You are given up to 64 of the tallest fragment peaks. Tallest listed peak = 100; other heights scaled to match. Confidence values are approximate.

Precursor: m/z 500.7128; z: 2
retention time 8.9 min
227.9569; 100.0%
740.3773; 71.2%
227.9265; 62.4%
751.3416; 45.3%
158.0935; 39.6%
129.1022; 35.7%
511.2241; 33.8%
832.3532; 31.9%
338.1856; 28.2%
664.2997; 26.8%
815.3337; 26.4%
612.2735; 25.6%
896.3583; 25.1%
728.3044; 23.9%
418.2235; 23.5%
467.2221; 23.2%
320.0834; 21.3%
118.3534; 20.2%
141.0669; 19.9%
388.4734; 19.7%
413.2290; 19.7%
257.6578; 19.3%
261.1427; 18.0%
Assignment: NASNM[Oxidation]EYR
Reliability: 0.99
Chemical formula: C39H61N13O16S
Theoretical neutral mass: 999.4080 Da
Intensity explained: 25%
Bonds covered: 4 of 7
Observed mass: 999.411 Da
Ion assignments:
227.9569; 100.0% <n/a>
740.3773; 71.2% <n/a>
227.9265; 62.4% <n/a>
751.3416; 45.3% <y6-CH4SO>
158.0935; 39.6% <a2>
129.1022; 35.7% <n/a>
511.2241; 33.8% <n/a>
832.3532; 31.9% <n/a>
338.1856; 28.2% <y2>
664.2997; 26.8% <n/a>
815.3337; 26.4% <y6>
612.2735; 25.6% <n/a>
896.3583; 25.1% <n/a>
728.3044; 23.9% <y5>
418.2235; 23.5% <n/a>
467.2221; 23.2% <y3>
320.0834; 21.3% <n/a>
118.3534; 20.2% <n/a>
141.0669; 19.9% <n/a>
388.4734; 19.7% <n/a>
413.2290; 19.7% <n/a>
257.6578; 19.3% <n/a>
261.1427; 18.0% <n/a>

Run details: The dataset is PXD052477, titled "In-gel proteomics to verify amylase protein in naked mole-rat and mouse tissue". Organisms in this study: Mus musculus and Heterocephalus glaber. Experimental condition: extract: in-gel tryptic digest. Digestion of the proteins employed trypsin. Peptides were fragmented with HCD and the spectra were recorded on Orbitrap Exploris 480.